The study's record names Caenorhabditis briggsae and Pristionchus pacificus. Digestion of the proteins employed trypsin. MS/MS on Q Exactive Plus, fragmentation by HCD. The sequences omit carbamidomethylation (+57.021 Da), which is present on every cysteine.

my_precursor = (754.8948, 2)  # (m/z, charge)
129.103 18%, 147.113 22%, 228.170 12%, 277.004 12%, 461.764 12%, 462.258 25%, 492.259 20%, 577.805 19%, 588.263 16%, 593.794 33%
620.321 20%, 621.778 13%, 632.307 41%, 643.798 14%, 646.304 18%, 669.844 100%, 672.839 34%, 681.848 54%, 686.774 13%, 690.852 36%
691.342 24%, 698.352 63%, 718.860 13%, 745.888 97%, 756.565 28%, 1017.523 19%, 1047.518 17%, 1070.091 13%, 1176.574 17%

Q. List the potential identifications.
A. IGPSHQVGRDESVK (0.99)

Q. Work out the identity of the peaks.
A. 147.113 (y1) | 462.258 (y4) | 1017.523 (y9) | 577.805 (y10^2+) | 669.844 (y12^2+) | 698.352 (y13^2+) | 492.259 (b5) | 620.321 (b6) | 1047.518 (b10) | 1176.574 (b11) | 632.307 (b12^2+) | 681.848 (b13^2+) | 129.103 (y1-18) | 228.170 (y2-18) | 672.839 (b13-18^2+) | 745.888 (precursor-18^2+)